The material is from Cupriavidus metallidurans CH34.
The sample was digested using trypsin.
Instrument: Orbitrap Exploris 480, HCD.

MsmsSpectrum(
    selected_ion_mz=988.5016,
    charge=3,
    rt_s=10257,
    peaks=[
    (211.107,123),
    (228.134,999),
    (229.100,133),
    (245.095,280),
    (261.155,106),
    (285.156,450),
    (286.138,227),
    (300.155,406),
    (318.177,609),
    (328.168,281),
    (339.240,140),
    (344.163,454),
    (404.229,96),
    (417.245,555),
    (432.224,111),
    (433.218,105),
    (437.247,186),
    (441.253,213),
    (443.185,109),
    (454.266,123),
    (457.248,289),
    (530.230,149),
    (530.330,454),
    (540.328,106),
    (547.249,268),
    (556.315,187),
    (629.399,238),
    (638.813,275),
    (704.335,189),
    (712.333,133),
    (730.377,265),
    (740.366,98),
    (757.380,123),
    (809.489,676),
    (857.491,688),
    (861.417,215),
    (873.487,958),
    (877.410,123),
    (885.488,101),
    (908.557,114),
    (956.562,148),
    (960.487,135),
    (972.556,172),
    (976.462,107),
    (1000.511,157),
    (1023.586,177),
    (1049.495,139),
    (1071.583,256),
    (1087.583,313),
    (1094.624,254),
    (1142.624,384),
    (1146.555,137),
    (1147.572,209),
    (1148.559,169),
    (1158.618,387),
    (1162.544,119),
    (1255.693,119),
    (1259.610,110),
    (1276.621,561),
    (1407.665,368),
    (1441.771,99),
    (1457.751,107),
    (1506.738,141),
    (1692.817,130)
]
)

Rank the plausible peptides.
{"NLGFDPLKDFEMVGEIADVPM(ox)VLVGNK": "98%"}

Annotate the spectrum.
- b2, 228.134
- y8, 873.487
- a8, 857.491
- y8-CH4SO, 809.489
- y3, 318.177
- b11, 1276.621
- y4, 417.245
- int. VPM(ox), 344.163
- y5, 530.330
- b3, 285.156
- int. GEI, 300.155
- y11, 1158.618
- b12, 1407.665
- y10, 1087.583
- int. PM(ox)VL, 457.248
- int. PM(ox), 245.095
- b11 2+, 638.813
- b5, 547.249
- int. PLKDFE, 730.377
- y11-CH4SO, 1094.624
- y6, 629.399
- int. VGE, 286.138
- b10, 1147.572
- b12 2+, 704.335
- int. PM(ox)VLV, 556.315
- y8 2+, 437.247
- y10-CH4SO, 1023.586
- y9, 972.556
- b9, 1000.511
- b5-NH3, 530.230
- b13, 1506.738
- int. PLK, 339.240
- b2-NH3, 211.107
- int. DPLK, 454.266
- b7, 757.380
- y9-CH4SO, 908.557
- b4, 432.224
- y2, 261.155
- b8, 885.488
- b7-NH3, 740.366
- a4, 404.229